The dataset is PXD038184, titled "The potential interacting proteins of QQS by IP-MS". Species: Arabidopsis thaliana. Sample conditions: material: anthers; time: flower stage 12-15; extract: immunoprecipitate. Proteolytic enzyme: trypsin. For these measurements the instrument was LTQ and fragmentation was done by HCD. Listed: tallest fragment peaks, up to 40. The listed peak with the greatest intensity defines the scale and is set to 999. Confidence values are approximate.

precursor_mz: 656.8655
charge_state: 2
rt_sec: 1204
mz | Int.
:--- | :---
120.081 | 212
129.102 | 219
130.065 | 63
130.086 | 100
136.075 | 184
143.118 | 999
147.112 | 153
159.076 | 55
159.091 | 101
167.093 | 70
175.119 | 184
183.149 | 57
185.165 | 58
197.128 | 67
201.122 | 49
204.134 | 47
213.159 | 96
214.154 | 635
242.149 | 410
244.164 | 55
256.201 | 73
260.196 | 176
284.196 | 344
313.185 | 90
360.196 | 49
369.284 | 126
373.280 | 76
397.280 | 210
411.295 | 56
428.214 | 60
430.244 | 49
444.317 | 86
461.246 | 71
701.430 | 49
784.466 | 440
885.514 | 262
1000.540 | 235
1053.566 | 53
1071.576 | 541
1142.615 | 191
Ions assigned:
mz,ion
143.118,a1
159.076,int TG
175.119,y1
214.154,a2
242.149,b2
313.185,b3
360.196,y3
428.214,b4
461.246,y4
784.466,y7
885.514,y8
1000.540,y9
1053.566,y10-H2O
1071.576,y10
1142.615,y11
Plausible peptides:
* (+57.02)-LAADTPLLTGQR | 65%
Neutral mass: 1311.716 Da